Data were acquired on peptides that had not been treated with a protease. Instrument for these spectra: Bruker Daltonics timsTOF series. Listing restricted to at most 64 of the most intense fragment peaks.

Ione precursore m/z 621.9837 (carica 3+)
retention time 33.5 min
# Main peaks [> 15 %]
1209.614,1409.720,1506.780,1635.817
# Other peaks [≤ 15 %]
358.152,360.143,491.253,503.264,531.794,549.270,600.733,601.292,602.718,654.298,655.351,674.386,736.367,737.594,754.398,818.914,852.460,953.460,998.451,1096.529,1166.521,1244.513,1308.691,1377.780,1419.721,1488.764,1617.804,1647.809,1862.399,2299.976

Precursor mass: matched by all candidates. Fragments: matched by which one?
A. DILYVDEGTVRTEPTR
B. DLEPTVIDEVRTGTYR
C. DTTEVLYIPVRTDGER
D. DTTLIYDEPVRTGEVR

B: DLEPTVIDEVRTGTYR. Matched b and y ions by option: 1 for A, 9 for B, 1 for C and 1 for D.

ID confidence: high, 99%
What each peak is: b3 at 358.152; y8++ at 491.253; y6-NH3 at 736.367; y7 at 852.460; y9 at 1096.529; y10 at 1209.614; y11 at 1308.691; y12 at 1409.720; y13-H2O at 1488.764; y13 at 1506.780; y14-H2O at 1617.804; y14 at 1635.817